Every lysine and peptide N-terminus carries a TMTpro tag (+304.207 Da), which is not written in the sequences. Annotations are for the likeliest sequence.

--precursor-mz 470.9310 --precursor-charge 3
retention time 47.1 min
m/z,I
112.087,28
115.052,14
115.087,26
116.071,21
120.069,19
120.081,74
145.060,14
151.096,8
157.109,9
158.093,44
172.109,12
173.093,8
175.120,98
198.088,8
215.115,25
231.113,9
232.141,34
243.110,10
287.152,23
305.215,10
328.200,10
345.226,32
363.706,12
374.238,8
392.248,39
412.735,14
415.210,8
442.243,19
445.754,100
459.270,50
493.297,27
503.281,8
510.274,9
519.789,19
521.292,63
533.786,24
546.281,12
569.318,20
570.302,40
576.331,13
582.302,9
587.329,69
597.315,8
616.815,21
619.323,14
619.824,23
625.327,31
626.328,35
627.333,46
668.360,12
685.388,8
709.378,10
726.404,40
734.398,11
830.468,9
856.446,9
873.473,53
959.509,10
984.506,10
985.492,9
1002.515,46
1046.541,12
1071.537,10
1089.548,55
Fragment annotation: y1 +R (175.120) | y2 +G (232.141) | y3 +L (345.226) | y4 +N (459.270) | y5 +Q (587.329) | y7++ +FR (445.754) | y8++ +E (510.274) | b1 +S (392.248) | b2 +E (521.292) | b3 +F (668.360) | b4++ +R (412.735) | b6++ +QN (533.786) | y1-H2O (157.109) | y1-NH3 (158.093) | y2-NH3 (215.115) | y3-NH3 (328.200) | y4-NH3 (442.243) | y5-NH3 (570.302) | y6-NH3 (726.404) | y6-NH3++ (363.706) | y7-NH3 (873.473) | y8-NH3 (1002.515) | b2-H2O (503.281) | a2 (493.297) | internal QN (243.110) | internal FRQN (546.281) | R-NH3 immonium (112.087) | F immonium (120.081) | cleaved tag (305.215)
Proposed sequence: SEFRQNLGR 0.99
Mods: only the fixed ones
Precursor error: +0.8 ppm
Cleavages seen: 8 of 8
Measured neutral mass: 1409.771 Da

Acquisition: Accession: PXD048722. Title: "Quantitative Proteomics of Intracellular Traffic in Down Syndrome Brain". Sample organism: Mus musculus. Recorded for this sample: strain: Ts65Dn x B6C3F1 offspring; material: cerebral cortex synaptic fraction; extract: Triton-insoluble synaptic fraction. Digestion: trypsin. The peptides were measured on Orbitrap Fusion.